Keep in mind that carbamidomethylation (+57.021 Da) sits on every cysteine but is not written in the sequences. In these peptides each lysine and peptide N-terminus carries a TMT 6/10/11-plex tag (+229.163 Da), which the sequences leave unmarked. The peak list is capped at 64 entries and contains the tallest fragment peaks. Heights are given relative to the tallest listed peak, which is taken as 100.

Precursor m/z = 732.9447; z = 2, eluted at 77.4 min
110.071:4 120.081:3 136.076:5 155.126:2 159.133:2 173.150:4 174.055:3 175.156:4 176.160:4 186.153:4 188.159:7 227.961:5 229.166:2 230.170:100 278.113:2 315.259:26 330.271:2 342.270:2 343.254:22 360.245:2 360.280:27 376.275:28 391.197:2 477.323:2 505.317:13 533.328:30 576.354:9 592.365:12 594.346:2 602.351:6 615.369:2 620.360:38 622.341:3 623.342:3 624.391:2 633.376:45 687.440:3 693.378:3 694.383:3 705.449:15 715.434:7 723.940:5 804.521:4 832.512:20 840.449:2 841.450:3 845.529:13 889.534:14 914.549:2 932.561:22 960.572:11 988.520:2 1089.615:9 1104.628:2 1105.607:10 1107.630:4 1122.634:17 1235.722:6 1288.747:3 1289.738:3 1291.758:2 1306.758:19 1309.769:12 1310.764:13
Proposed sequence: LGYGLGVAEK - very low, 35%; LGYGLGVEAK - very low, 20%; LGYGLVGEAK - very low, 20%
Peaks accounted for, assuming the first:
230.170: tag ion
620.360: b(4)
376.275: y(1)
315.259: a(1)
343.254: b(1)
1122.634: y(9)
889.534: b(7)
505.317: y(2)
845.529: y(6)
592.365: a(4)
960.572: b(8)
1105.607: y(9)-NH3
1089.615: b(9)
576.354: y(3)
715.434: b(5)-H2O
602.351: b(4)-H2O
723.940: p-H2O++
136.076: immonium Y
391.197: internal-GYGL
1104.628: y(9)-H2O
278.113: internal-GYG

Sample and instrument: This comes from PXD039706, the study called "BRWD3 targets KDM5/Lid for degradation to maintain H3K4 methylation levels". The origin of the sample is Drosophila melanogaster. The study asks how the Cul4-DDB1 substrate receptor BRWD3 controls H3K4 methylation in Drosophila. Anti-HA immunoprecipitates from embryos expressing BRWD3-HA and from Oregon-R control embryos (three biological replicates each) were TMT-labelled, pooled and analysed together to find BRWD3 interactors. The sample: material: embryos; time: 18-24 h after egg laying; extract: anti-HA immunoprecipitation; mixed conditions: BRWD3-HA IP and Oregon-R control IP, 3 replicates each. Protease for the digest: trypsin. Instrument: Orbitrap Fusion; fragmentation: HCD.